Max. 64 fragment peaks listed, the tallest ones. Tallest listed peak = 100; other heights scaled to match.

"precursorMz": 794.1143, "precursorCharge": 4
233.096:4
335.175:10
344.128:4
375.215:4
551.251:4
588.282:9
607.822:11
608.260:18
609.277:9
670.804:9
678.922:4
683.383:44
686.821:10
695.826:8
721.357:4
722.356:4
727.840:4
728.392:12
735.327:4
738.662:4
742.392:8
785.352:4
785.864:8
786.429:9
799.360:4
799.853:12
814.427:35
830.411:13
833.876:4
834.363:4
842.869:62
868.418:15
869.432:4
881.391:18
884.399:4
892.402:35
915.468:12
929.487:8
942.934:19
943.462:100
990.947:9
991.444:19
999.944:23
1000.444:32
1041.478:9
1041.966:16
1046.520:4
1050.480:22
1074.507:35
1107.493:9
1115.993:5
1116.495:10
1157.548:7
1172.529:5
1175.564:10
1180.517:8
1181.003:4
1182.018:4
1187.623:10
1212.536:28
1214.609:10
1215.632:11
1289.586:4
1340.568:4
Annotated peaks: [(943.46, "b8"), (842.87, "y15 2+"), (683.38, "b6"), (814.43, "b7"), (1074.51, "b9"), (892.40, "y16 2+"), (1000.44, "y18 2+ 13C"), (999.94, "y18 2+"), (1050.48, "y19 2+"), (991.44, "y18-NH3 2+"), (942.93, "y17 2+"), (881.39, "y8"), (608.26, "y6"), (1041.97, "y19-NH3 2+"), (915.47, "a8"), (1116.50, "y20 2+ 13C"), (1175.56, "b10"), (335.18, "y3"), (686.82, "b12-H2O 2+"), (786.43, "a7"), (670.80, "y12 2+"), (990.95, "y18-H2O 2+"), (1041.48, "y19-H2O 2+"), (588.28, "b10 2+"), (1107.49, "y20-NH3 2+"), (1180.52, "y21 2+"), (695.83, "b12 2+"), (1157.55, "b10-H2O"), (1115.99, "y20 2+"), (233.10, "int. MT"), (721.36, "y7"), (1289.59, "b11"), (799.36, "y14 2+"), (1046.52, "a9"), (834.36, "y15-NH3 2+"), (735.33, "y13 2+"), (833.88, "y15-H2O 2+"), (551.25, "y5")]
Possible peptides:
1) IRIENGMEMTNTVSQERTSDC(cam)IGSEGMK (confident, 99%)
Modifications: carbamidomethylation on C21; Calculated monoisotopic mass: 3172.4257 Da; Bonds covered: 16 of 27; Species: Homo sapiens; Observed mass: 3172.428 Da; Order not fixed by the main ion series: I1-G6, R17-D20, S24-E25, G26-K28

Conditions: Biological source: Homo sapiens. Recorded for this sample: strain: U2OS; treatment: hydroxyurea; time: 2 h; extract: His10-SUMO-2 conjugate purification (denaturing). Protease used: trypsin. Method used for fragmentation: HCD.